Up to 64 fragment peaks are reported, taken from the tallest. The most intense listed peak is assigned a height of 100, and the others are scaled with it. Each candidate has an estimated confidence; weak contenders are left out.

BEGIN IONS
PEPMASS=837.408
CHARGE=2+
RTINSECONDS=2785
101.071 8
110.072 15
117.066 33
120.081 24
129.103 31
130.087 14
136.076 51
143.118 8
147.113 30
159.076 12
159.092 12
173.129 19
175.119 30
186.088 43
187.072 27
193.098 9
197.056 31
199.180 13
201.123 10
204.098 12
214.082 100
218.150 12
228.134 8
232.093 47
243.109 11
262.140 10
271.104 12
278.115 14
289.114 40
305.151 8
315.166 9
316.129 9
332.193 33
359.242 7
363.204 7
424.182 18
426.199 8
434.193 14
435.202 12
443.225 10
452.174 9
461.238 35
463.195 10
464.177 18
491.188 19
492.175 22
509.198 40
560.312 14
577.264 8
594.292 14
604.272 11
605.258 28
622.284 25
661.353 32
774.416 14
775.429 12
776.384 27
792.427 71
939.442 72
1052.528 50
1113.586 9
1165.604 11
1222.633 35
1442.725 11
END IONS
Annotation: 147.113 = y1 +K | 218.150 = y2 +A | 332.193 = y3 +N | 461.238 = y4 +E | 661.353 = y6 +TV | 776.384 = y7 +D | 939.442 = y8 +Y | 1052.528 = y9 +I | 1165.604 = y10 +L | 1222.633 = y11 +G | 1442.725 = y13 +GY | 232.093 = b2 +[Carbamidomethyl]-SS | 289.114 = b3 +G | 452.174 = b4 +Y | 509.198 = b5 +G | 622.284 = b6 +L | 129.103 = y1-H2O | 130.087 = y1-NH3 | 201.123 = y2-NH3 | 315.166 = y3-NH3 | 443.225 = y4-H2O | 214.082 = b2-H2O | 271.104 = b3-H2O | 491.188 = b5-H2O | 604.272 = b6-H2O | 117.066 = a1 | 204.098 = a2 | 424.182 = a4 | 594.292 = a6 | 186.088 = internal-NA | 278.115 = internal-GYG | 136.076 = immonium Y
Assignment: [Carbamidomethyl]-SSGYGLIYDTVENAK (65%); or something unlisted (35%)

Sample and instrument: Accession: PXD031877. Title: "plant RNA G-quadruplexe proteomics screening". Taxon: Arabidopsis thaliana. Digestion enzyme: trypsin. Mass spectrometer: Q Exactive HF-X.